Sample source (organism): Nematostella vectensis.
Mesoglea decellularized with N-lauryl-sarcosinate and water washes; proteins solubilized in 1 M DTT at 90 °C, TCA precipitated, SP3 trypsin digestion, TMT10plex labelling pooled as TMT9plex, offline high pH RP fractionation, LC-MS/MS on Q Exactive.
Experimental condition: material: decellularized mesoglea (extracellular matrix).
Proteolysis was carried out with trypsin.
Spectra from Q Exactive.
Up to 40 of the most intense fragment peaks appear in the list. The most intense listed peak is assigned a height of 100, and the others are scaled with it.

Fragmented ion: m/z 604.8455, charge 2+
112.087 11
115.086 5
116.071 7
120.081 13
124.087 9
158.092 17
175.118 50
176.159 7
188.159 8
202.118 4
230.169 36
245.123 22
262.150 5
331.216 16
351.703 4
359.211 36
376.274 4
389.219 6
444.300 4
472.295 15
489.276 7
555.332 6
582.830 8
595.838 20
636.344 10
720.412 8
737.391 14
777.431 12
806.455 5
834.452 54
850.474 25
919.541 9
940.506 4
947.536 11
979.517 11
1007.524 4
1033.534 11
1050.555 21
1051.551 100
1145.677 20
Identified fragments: 175.118: y1 +R, 262.150: y2 +S, 489.276: y5 +GGI, 636.344: y6 +F, 737.391: y7 +T, 850.474: y8 +L, 359.211: b1 +(+229.16)-E, 472.295: b2 +L, 720.412: b4 +TF, 777.431: b5 +G, 834.452: b6 +G, 947.536: b7 +I, 158.092: y1-NH3, 245.123: y2-NH3, 555.332: b3-H2O, 331.216: a1, 444.300: a2, 806.455: a6, 919.541: a7, 595.838: parent-H2O 2+, 112.087: imm(R-NH3), 120.081: imm(F), 230.169: intact tag
What it could be:
#1 (+229.16)-ELTFGGISR, secure
Modifications: a TMT 6/10/11-plex tag on the N-terminus; Precursor error: +0.1 ppm; Explained intensity: 63%; Source protein: Uncharacterized protein (NEMVEDRAFT_v1g240898, A7RV51); Location: 480-488; Taxon: Nematostella vectensis; Precursor neutral mass: 1207.676 Da; Stretches of unproven order: none